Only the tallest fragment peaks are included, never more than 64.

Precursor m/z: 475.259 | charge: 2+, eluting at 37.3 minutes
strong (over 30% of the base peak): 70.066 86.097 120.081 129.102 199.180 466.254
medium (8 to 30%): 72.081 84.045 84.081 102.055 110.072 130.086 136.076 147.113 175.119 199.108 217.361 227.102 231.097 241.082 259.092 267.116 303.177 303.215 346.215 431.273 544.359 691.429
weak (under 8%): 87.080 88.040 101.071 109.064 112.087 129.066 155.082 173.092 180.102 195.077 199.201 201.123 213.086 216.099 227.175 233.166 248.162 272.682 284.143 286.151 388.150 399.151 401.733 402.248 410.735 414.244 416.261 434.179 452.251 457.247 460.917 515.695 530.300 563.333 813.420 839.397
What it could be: {"EEFLQRK": "very high"}
Modifications: none; Chemical formula: C42H68N12O13; Matched intensity: 53%; Bonds covered: 6 of 6; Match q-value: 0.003; Cleavage: one end was not made by the enzyme; Residues the ladder does not order: none
Identified fragments:
  84.045 imm E-H2O
  84.081 imm K-NH3
  86.097 imm L/I
  101.071 imm Q
  102.055 a_1
  112.087 imm R-NH3
  120.081 imm F
  129.102 y_1-H2O
  130.086 y_1-NH3
  147.113 y_1
  231.097 a_2
  241.082 b_2-H2O
  259.092 b_2
  272.682 y_4(2+)
  303.215 y_2
  346.215 y_5(2+)
  388.150 b_3-H2O
  401.733 y_6-H2O(2+)
  410.735 y_6(2+)
  414.244 y_3-NH3
  431.273 y_3
  466.254 precursor-H2O(2+)
  544.359 y_4
  691.429 y_5

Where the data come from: Organism of origin: Mus musculus. The sample: strain: NRAS-mutated mouse melanoma cells; material: cultured melanoma cells; medium: HAM F-12 with 10% fetal bovine serum; extract: anti-ARAF immunoprecipitation, on-bead tryptic digest. Digestion of the proteins employed trypsin. Instrument and fragmentation method: Q Exactive HF-X, HCD.